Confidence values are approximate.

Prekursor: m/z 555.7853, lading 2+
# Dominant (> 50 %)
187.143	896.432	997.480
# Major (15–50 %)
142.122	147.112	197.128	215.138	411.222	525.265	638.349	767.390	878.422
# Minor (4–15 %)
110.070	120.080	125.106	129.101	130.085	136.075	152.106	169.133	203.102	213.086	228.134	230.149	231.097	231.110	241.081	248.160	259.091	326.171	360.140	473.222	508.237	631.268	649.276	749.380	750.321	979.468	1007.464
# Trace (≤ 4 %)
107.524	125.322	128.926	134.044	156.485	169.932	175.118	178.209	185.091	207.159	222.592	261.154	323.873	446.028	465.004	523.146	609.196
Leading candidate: LTEELNYTK (very high)
Modifications: none | Intensity explained: 80% | Cleavages seen: 8 of 8 | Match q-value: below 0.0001 | Source protein: Valine--tRNA ligase (valS, A5FHM0) | Position in protein: 820-828
Peak identities:
ion	m/z
y1	147.11
y2	248.16
y3	411.22
y4	525.27
y5	638.35
y6	767.39
y7	896.43
y8	997.48
b2	215.14
b4	473.22
y1-H2O	129.10
y1-NH3	130.09
y2-H2O	230.15
y4-NH3	508.24
y6-H2O	749.38
y7-H2O	878.42
y8-H2O	979.47
b2-H2O	197.13
b3-H2O	326.17
a2	187.14
int. TE-CO	203.10
int. TE-H2O	213.09
int. LN	228.13
int. TE	231.10
int. EE-H2O	241.08
int. EE	259.09
int. TEE	360.14
imm. Y	136.08

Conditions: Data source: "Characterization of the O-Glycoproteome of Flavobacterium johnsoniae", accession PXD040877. Material from Flavobacterium johnsoniae UW101 was analysed. Conditions of this sample: strain: UW101; extract: SDS-PAGE gel bands, trypsin digest. Peptides were produced with trypsin as the protease. The peptides were measured on Orbitrap Fusion Lumos.